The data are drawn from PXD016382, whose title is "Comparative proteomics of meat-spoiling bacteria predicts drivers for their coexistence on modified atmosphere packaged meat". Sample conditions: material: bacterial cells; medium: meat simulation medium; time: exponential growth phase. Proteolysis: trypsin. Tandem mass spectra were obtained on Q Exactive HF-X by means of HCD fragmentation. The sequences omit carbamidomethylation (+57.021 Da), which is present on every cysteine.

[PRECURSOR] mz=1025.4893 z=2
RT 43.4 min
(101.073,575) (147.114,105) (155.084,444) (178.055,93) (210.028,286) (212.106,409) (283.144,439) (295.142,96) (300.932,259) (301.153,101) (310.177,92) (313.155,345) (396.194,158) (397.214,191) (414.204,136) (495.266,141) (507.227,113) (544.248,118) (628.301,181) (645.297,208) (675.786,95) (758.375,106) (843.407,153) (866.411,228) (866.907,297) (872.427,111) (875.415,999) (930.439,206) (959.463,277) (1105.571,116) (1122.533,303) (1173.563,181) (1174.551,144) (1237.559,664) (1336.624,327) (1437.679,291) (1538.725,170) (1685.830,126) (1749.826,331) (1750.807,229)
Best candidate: ATQPNTTVDYSNLTM[Oxidation]SYK [99%]
Modified residues: oxidation on M15
Calculated monoisotopic mass: 2048.9361 Da
Backbone bonds with an ion: 14 of 17
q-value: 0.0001
Residues whose order the peaks leave open: A1-Q3, P4-N5
Explained peaks: 101.073: immonium Q; 147.114: y1; 155.084: b2-H2O; 212.106: int(PN); 283.144: b3-H2O; 295.142: int(PNT-H2O); 301.153: b3; 310.177: y2; 313.155: int(PNT); 397.214: y3; 414.204: int(PNTT); 544.248: y4; 628.301: int(PNTTVD); 645.297: y5; 758.375: y6; 866.411: y15-H2O^2; 866.907: y15-NH3^2; 872.427: y7; 875.415: y15^2; 930.439: y16-H2O^2; 959.463: y8; 1122.533: y9; 1173.563: y10-CH4SO; 1237.559: y10; 1336.624: y11; 1437.679: y12; 1538.725: y13; 1685.830: y15-CH4SO; 1749.826: y15